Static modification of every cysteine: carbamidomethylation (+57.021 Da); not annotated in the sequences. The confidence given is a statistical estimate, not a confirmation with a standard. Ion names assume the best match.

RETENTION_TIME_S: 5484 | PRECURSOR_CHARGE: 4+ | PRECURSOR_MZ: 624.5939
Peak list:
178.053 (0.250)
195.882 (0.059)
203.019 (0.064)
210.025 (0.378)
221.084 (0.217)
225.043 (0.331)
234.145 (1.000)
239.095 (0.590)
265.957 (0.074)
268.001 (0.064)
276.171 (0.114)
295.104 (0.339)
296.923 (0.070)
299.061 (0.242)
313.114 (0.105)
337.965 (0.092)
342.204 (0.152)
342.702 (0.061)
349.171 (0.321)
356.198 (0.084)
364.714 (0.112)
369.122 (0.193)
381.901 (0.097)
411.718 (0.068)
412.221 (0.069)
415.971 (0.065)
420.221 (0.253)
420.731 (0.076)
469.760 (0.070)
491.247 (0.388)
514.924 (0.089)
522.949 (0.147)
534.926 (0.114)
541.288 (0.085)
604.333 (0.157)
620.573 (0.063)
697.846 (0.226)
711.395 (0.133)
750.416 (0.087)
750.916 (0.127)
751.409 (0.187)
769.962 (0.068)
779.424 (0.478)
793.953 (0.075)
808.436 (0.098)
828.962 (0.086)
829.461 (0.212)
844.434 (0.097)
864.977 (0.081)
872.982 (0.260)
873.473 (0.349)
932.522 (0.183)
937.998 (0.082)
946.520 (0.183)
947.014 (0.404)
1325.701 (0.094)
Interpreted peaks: [(234.145, "y2 +SK"), (349.171, "y3 +N(deam)"), (491.247, "y5 +AA"), (604.333, "y6 +I"), (751.409, "y7 +F"), (750.916, "y15²⁺"), (779.424, "y16²⁺ +G"), (828.962, "y17²⁺ +V"), (276.171, "b2 +FK"), (541.288, "b4 +QH"), (711.395, "b6 +GI"), (356.198, "b6²⁺"), (469.760, "b8²⁺ +QV"), (793.953, "b15²⁺"), (872.982, "b17²⁺ +TG"), (946.520, "b18²⁺ +F"), (411.718, "b7-NH3²⁺"), (937.998, "b18-NH3²⁺"), (412.221, "b7-NH3²⁺ iso1"), (947.014, "b18²⁺ iso1")]
Top candidate: FKQHGIQVGPVRAPATGFIAAN(deam)SK, probability 99%
Modified residues: deamidation on N22
Formula: C113H179N33O31
Calculated mass: 2494.3445 Da
Share of listed intensity explained: 43%
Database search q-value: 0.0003
Neutral mass: 2494.346 Da
Order taken from the database: F1-K2, Q3-H4, G5-I6, P10-A15, T16-G17, S23-K24

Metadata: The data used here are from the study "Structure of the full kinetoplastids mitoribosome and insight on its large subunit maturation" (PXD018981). Organisms in this study: Leishmania tarentolae and Trypanosoma cruzi cruzi. Digest: trypsin. Instrument = Q Exactive.